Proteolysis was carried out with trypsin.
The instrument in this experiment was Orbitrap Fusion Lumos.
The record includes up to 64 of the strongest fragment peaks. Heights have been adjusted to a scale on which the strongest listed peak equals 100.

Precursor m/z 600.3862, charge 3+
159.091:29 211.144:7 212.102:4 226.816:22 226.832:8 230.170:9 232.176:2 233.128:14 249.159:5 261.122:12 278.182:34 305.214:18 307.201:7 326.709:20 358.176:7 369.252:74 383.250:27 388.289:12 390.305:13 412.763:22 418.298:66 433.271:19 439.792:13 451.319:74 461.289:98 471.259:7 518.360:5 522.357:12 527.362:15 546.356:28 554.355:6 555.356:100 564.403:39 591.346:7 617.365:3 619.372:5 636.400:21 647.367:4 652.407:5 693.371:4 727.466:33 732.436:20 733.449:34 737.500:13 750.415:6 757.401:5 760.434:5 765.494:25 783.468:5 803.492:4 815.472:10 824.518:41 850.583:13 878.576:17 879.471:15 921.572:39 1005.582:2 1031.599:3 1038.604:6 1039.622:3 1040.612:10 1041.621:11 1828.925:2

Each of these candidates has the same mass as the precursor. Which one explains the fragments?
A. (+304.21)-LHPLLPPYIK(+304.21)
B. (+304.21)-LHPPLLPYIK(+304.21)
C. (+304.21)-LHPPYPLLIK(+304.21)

Candidate A: (+304.21)-LHPLLPPYIK(+304.21).

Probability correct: 99%
Identified fragments: 451.32 (y1) | 564.40 (y2) | 727.47 (y3) | 824.52 (y4) | 412.76 (y4^2) | 921.57 (y5) | 461.29 (y5^2) | 418.30 (b1) | 555.36 (b2) | 278.18 (b2^2) | 652.41 (b3) | 326.71 (b3^2) | 765.49 (b4) | 383.25 (b4^2) | 878.58 (b5) | 439.79 (b5^2) | 390.31 (a1) | 527.36 (a2) | 737.50 (a4) | 850.58 (a5) | 211.14 (internal-PL) | 233.13 (internal-PY-CO) | 261.12 (internal-PY) | 358.18 (internal-PPY) | 471.26 (internal-LPPY) | 305.21 (whole tag)